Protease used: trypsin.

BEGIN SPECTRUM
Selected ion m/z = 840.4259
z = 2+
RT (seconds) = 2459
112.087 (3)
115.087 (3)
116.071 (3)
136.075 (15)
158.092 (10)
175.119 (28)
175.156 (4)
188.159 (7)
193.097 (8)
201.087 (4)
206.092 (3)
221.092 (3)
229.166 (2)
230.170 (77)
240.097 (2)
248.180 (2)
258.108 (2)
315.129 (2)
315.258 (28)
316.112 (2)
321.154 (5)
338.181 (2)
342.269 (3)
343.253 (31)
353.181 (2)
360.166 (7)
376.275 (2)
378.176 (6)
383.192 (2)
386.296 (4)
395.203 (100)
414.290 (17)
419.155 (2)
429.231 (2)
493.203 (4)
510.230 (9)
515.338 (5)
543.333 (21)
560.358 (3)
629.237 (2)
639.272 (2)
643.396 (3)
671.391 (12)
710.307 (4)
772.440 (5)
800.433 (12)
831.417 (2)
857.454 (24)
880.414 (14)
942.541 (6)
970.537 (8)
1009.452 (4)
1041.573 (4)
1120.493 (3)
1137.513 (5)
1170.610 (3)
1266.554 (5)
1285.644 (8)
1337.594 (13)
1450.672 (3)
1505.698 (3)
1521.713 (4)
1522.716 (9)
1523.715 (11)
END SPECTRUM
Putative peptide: [TMT6plex]-IAEQEGIAEDGYR
Match confidence: firm
Chemical formula: C69[13C]4H115N18[15N]O26; Mass error: +0.4 ppm; Explained intensity: 87%; Bond coverage: 12 of 12; Neutral mass: 1678.837 Da; Residues whose order the peaks leave open: none
Fragment assignments: 112.09 is Imm-R-NH3, 136.08 is Imm-Y, 158.09 is y1-NH3, 175.12 is y1, 193.10 is GY-CO internal, 201.09 is AE internal, 221.09 is GY internal, 230.17 is intact tag, 240.10 is EQ-H2O internal, 258.11 is EQ internal, 315.13 is QEG internal, 315.26 is a1, 316.11 is AED internal, 321.15 is y2-NH3, 338.18 is y2, 343.25 is b1, 378.18 is y3-NH3, 386.30 is a2, 395.20 is y3, 414.29 is b2, 493.20 is y4-NH3, 510.23 is y4, 515.34 is a3, 543.33 is b3, 639.27 is y5, 643.40 is a4, 671.39 is b4, 710.31 is y6, 772.44 is a5, 800.43 is b5, 831.42 is precursor-H2O^2+, 857.45 is b6, 880.41 is y8, 942.54 is a7, 970.54 is b7, 1009.45 is y9, 1041.57 is b8, 1120.49 is y10-NH3, 1137.51 is y10, 1170.61 is b9, 1266.55 is y11, 1285.64 is b10, 1337.59 is y12